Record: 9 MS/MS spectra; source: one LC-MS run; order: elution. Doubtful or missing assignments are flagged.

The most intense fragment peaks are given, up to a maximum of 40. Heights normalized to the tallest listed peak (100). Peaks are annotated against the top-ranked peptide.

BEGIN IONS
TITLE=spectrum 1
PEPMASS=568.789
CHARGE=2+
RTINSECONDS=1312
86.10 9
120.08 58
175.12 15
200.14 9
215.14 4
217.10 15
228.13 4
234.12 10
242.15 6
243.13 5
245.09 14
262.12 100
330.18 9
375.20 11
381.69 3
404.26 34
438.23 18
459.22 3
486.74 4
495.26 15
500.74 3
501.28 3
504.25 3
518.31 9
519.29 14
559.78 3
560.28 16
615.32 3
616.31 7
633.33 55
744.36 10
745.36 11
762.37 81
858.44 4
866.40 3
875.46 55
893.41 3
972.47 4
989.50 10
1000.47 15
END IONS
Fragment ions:
y1 +R: 175.12
y3 +TK: 404.26
y4 +N(deam): 519.29
y5 +N: 633.33
y6 +E: 762.37
y6^2+: 381.69
y7 +I: 875.46
y7^2+: 438.23
y8 +N: 989.50
y8^2+: 495.26
b2 +FN: 262.12
b3 +I: 375.20
b4 +E: 504.25
y4-18: 501.28
y5-18: 615.32
y5-17: 616.31
y6-18: 744.36
y7-17: 858.44
y8-17: 972.47
y8-17^2+: 486.74
b2-17: 245.09
a2: 234.12
precursor-18^2+: 559.78
precursor-17^2+: 560.28
internal-NI-28: 200.14
internal-IE-28: 215.14
internal-NI: 228.13
internal-IE: 243.13
internal-NN(deam)TK: 459.22
immonium L/I: 86.10
immonium F: 120.08
Ranked matches:
  FNIENN(deam)TKR, 60%
  FNIEN(deam)NTKR, 40%
The peaks do not settle the modification site.
Neutral mass: 1135.563 Da

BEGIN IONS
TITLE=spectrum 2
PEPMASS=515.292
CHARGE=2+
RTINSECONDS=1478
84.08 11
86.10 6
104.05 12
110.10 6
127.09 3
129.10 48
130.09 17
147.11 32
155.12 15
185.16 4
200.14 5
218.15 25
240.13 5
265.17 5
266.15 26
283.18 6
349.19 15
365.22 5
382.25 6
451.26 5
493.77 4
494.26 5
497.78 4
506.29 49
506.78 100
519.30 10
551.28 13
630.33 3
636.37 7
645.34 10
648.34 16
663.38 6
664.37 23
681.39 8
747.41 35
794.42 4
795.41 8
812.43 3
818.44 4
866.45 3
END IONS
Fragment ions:
y1 +K: 147.11
y2 +A: 218.15
y3 +M: 349.19
y5 +GI: 519.30
y6 +E: 648.34
y7 +V: 747.41
b2 +(+26)-QK: 283.18
b3 +V: 382.25
b6 +EGI: 681.39
b7 +M: 812.43
y1-18: 129.10
y1-17: 130.09
y2-18: 200.14
y6-18: 630.33
b2-18: 265.17
b2-17: 266.15
b3-17: 365.22
b4-17: 494.26
b5-17: 551.28
b6-18: 663.38
b6-17: 664.37
b7-18: 794.42
b7-17: 795.41
b8-17: 866.45
a1: 127.09
precursor-18^2+: 506.29
precursor-17^2+: 506.78
immonium K-17: 84.08
immonium L/I: 86.10
immonium M: 104.05
Ranked matches:
  (+26)-QKVEGIMAK, 75%
  another sequence or form, 25%
Neutral mass: 1028.569 Da

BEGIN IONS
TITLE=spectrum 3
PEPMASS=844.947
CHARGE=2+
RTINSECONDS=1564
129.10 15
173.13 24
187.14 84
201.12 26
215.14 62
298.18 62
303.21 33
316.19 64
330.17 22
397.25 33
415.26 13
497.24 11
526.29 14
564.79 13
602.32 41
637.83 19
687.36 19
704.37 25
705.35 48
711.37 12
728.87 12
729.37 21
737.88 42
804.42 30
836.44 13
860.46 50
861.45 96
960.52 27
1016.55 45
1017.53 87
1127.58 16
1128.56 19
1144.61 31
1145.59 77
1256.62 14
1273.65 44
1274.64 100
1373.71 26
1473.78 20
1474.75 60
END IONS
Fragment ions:
y2 +RK: 303.21
y6: 705.35
y7 +V: 804.42
y8 +G: 861.45
y9 +V: 960.52
y10 +G: 1017.53
y11 +Q: 1145.59
y12 +E: 1274.64
y12^2+: 637.83
y13 +V: 1373.71
y13^2+: 687.36
y14 +T: 1474.75
y14^2+: 737.88
b2 +TI: 215.14
b3 +T: 316.19
b4 +V: 415.26
b7 +EQG: 729.37
y1-18: 129.10
y11-18: 1127.58
y11-17: 1128.56
y11-17^2+: 564.79
y12-18: 1256.62
y14-18^2+: 728.87
b3-18: 298.18
b4-18: 397.25
b5-18: 526.29
b7-18: 711.37
a2: 187.14
precursor-17^2+: 836.44
internal-TV-28: 173.13
internal-TV: 201.12
internal-TVE: 330.17
Ranked matches:
  TITVEQGVGVGETN(deam)RK, 95%
Cleavages seen: 10 of 15
Neutral mass: 1687.879 Da

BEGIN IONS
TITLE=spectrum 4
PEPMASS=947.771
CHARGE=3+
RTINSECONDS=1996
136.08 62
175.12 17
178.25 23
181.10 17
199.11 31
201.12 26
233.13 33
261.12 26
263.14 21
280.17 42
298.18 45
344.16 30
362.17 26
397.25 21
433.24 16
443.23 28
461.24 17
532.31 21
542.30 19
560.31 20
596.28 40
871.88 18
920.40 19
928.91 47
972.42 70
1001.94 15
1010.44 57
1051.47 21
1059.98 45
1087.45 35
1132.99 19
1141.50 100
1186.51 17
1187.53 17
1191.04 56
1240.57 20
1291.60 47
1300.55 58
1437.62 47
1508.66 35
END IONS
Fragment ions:
y1 +R: 175.12
y5: 596.28
y8 +ASW(diox): 972.42
y9 +D: 1087.45
y10 +V: 1186.51
y11 +N: 1300.55
y12 +H: 1437.62
y13 +A: 1508.66
y15^2+ +PH: 871.88
y17^2+ +GG: 928.91
y18^2+ +Y: 1010.44
y19^2+ +V: 1059.98
y20^2+ +Y: 1141.50
y21^2+ +V: 1191.04
y22^2+ +V: 1240.57
b2 +YP: 261.12
b3 +T: 362.17
b4 +V: 461.24
b5 +V: 560.31
y17-17^2+: 920.40
y19-17^2+: 1051.47
y20-17^2+: 1132.99
b3-18: 344.16
b4-18: 443.23
b5-18: 542.30
a2: 233.13
a4: 433.24
a5: 532.31
internal-PT-18: 181.10
internal-PT: 199.11
internal-TV: 201.12
internal-VY: 263.14
internal-PTV-18: 280.17
internal-PTV: 298.18
internal-PTVV: 397.25
immonium Y: 136.08
Ranked matches:
  YPTVVYVYGGPHAHNVDASW(diox)NYGSR, 85%
  another sequence or form, 15%
Cleavages seen: 16 of 24
Neutral mass: 2840.291 Da

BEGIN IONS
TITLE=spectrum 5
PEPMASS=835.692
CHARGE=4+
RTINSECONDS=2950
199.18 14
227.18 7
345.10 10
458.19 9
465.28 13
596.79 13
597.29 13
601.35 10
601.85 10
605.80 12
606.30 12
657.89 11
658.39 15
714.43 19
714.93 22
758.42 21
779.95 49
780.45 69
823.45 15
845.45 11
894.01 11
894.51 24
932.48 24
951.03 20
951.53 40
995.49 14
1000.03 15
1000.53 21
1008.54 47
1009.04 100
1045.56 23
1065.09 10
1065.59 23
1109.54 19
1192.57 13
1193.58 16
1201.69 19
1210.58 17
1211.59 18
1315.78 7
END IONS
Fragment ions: -
Ranked matches: no peptide assigned
Neutral mass: 3338.739 Da

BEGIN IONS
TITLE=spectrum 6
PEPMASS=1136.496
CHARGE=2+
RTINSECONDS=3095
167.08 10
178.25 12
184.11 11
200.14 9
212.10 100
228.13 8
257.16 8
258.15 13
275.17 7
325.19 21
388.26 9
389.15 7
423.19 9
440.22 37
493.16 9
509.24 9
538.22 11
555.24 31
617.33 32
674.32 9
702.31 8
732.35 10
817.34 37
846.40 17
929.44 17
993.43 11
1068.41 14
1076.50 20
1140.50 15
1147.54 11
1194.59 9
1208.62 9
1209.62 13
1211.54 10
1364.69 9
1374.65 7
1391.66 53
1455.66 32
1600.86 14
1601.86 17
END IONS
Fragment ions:
y2 +QK: 275.17
y3 +I: 388.26
y6 +GGD: 617.33
y7 +D: 732.35
y8 +N: 846.40
y9 +M(ox): 993.43
y10 +F: 1140.50
y11 +A: 1211.54
y13 +PF: 1455.66
b2 +PN: 212.10
b3 +I: 325.19
b4 +D: 440.22
b5 +D: 555.24
b6 +F: 702.31
b7 +D: 817.34
y2-18: 257.16
y2-17: 258.15
y9-64: 929.44
y10-64: 1076.50
y11-64: 1147.54
y13-64: 1391.66
b4-17: 423.19
b5-17: 538.22
a2: 184.11
a6: 674.32
internal-NI-28: 200.14
internal-NI: 228.13
internal-DDFD: 493.16
Ranked matches:
  PNIDDFDPFAFM(ox)NDGGDIQK, 99%
Cleavages seen: 14 of 19
Neutral mass: 2270.977 Da

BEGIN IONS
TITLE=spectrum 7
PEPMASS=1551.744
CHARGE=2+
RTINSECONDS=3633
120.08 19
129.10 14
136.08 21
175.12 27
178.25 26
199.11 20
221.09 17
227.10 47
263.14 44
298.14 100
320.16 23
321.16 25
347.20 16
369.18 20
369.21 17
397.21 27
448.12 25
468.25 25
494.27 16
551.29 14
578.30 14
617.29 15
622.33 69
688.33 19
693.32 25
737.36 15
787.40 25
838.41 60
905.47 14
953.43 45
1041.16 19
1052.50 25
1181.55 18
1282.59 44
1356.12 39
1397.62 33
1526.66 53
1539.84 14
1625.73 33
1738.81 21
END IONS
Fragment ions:
y1 +R: 175.12
y3 +AT: 347.20
y4 +F: 494.27
y5 +Q: 622.33
y6 +D: 737.36
y7 +T: 838.41
y8 +D: 953.43
y9 +V: 1052.50
y10 +E: 1181.55
y11 +T: 1282.59
y12 +D: 1397.62
y13 +E: 1526.66
y14 +V: 1625.73
y15 +L: 1738.81
b2 +YG: 221.09
internal-PE-28: 199.11
internal-PE: 227.10
internal-APE: 298.14
internal-FAT: 320.16
internal-APEA: 369.18
internal-PEAV: 397.21
internal-PEAVA: 468.25
immonium F: 120.08
immonium Y: 136.08
Ranked matches:
  YGLAPEAVAMTEQLVEDTEVDTDQFATR via the M+3 peak, 90%
Cleavages seen: 15 of 27
Neutral mass: 3101.473 Da (M+3 peak)

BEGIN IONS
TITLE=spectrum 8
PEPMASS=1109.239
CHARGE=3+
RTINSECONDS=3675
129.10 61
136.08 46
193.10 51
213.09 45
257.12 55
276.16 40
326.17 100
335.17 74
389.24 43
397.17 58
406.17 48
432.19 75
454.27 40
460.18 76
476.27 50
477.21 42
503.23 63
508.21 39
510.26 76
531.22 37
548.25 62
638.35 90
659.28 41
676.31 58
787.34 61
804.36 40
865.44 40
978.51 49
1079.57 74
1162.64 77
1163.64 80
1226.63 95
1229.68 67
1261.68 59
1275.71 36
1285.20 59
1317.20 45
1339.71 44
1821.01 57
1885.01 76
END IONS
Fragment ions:
y2 +EK: 276.16
y3 +I: 389.24
y4 +S: 476.27
y7 +EM(ox)L: 865.44
y8 +I: 978.51
y9 +T: 1079.57
y10 +F: 1226.63
y11 +I: 1339.71
y16: 1885.01
y22^2+: 1261.68
b5: 477.21
b6 +A: 548.25
b7 +Q: 676.31
b8 +Q: 804.36
y1-18: 129.10
y10-64: 1162.64
y16-64: 1821.01
y22-64^2+: 1229.68
y23-17^2+: 1317.20
b5-17: 460.18
b6-17: 531.22
b7-17: 659.28
b8-17: 787.34
internal-PD: 213.09
internal-QQ: 257.12
internal-PDI: 326.17
internal-PSPD: 397.17
internal-AGYN: 406.17
internal-PDIK: 454.27
internal-PSPDI: 510.26
internal-PSPDIK: 638.35
immonium Y: 136.08
y10-64 13C: 1163.64
Ranked matches:
  AAGYNAQQPSPDIKPFSTLIFTIEM(ox)LSIEK, 90%
Cleavages seen: 13 of 29
Neutral mass: 3324.695 Da
Specificity: one end was not made by the enzyme

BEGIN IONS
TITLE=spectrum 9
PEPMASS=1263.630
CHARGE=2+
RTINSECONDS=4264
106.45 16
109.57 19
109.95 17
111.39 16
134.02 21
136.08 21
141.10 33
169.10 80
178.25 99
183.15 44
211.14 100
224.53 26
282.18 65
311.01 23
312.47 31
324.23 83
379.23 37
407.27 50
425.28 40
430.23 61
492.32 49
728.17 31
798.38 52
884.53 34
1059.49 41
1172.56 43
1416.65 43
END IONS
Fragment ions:
y6: 798.38
y8 +NF: 1059.49
y9 +I: 1172.56
b2 +(+26)-AA: 169.10
b3 +I: 282.18
b4 +P: 379.23
b5 +L: 492.32
a2: 141.10
internal-IPL: 324.23
internal-PLLT: 425.28
Ranked matches:
  (+26)-AAIPLLTEFENEINFNQDFFK, 40%
  another sequence or form, 60%
Neutral mass: 2525.245 Da

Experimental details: This one is from Prevotella intermedia ATCC 25611 = DSM 20706. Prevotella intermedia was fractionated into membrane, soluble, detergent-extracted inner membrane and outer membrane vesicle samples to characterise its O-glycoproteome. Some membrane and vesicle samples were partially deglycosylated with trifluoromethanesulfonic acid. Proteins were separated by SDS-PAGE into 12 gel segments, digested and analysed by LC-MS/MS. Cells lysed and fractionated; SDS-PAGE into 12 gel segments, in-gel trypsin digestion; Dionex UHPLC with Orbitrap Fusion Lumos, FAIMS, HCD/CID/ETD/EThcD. Sample conditions: strain: ATCC 25611. The protease here was trypsin. Data were collected on Orbitrap Fusion Lumos.